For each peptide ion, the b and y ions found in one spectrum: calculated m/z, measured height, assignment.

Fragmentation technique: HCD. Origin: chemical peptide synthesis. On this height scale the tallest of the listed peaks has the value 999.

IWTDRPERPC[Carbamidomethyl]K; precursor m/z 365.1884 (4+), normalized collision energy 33
<pre>
<147.113, 160> [y1]
<280.652, 35> [y4++]
<307.143, 106> [y2]
<314.836, 60> [y7+++]
<353.178, 28> [y8+++]
<386.861, 132> [y9+++]
<393.700, 163> [y6++]
<404.196, 192> [y3]
<471.751, 529> [y7++]
<516.245, 460> [b4]
<529.264, 211> [y8++]
<560.297, 73> [y4]
<579.788, 999> [y9++]
<689.340, 66> [y5]
<786.393, 466> [y6]
</pre>

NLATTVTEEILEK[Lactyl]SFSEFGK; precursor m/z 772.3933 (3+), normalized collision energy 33
<pre>
<147.113, 121> [y1]
<204.134, 469> [y2]
<228.134, 579> [b2]
<299.171, 313> [b3]
<351.203, 603> [y3]
<400.219, 89> [b4]
<480.245, 220> [y4]
<501.251, 63> [y8++]
<565.772, 15> [y9++]
<567.277, 497> [y5]
<600.335, 125> [b6]
<622.314, 25> [y10++]
<701.383, 54> [b7]
<714.346, 487> [y6]
<801.378, 999> [y7]
<830.425, 65> [b8]
<959.468, 260> [b9]
<1001.494, 622> [y8]
<1056.523, 20> [b18++]
<1072.552, 97> [b10]
<1130.536, 599> [y9]
<1185.636, 30> [b11]
<1243.620, 478> [y10]
<1314.679, 24> [b12]
<1356.705, 113> [y11]
<1485.747, 69> [y12]
<1614.790, 35> [y13]
<1715.837, 47> [y14]
</pre>

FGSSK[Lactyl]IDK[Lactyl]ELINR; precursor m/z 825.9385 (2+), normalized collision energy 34
<pre>
<175.119, 125> [y1]
<205.097, 155> [b2]
<289.162, 281> [y2]
<292.129, 59> [b3]
<379.161, 17> [b4]
<402.246, 178> [y3]
<515.330, 213> [y4]
<579.277, 51> [b5]
<636.862, 17> [y9++]
<644.373, 214> [y5]
<692.361, 17> [b6]
<807.388, 15> [b7]
<844.489, 388> [y6]
<959.516, 999> [y7]
<1007.504, 7> [b8]
<1072.600, 846> [y8]
<1136.547, 16> [b9]
<1249.631, 11> [b10]
<1272.716, 223> [y9]
<1359.748, 127> [y10]
<1446.780, 52> [y11]
<1503.801, 40> [y12]
</pre>

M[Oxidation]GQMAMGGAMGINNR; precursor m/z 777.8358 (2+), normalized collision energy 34
<pre>
<175.119, 140> [y1]
<205.064, 128> [b2]
<289.162, 66> [y2]
<333.123, 627> [b3]
<403.205, 135> [y3]
<464.163, 98> [b4]
<516.289, 33> [y4]
<535.200, 89> [b5]
<573.310, 177> [y5]
<666.241, 13> [b6]
<704.351, 190> [y6]
<775.388, 85> [y7]
<832.409, 240> [y8]
<889.431, 999> [y9]
<1020.471, 872> [y10]
<1091.508, 831> [y11]
<1222.549, 540> [y12]
<1350.608, 17> [y13]
<1407.629, 36> [y14]
</pre>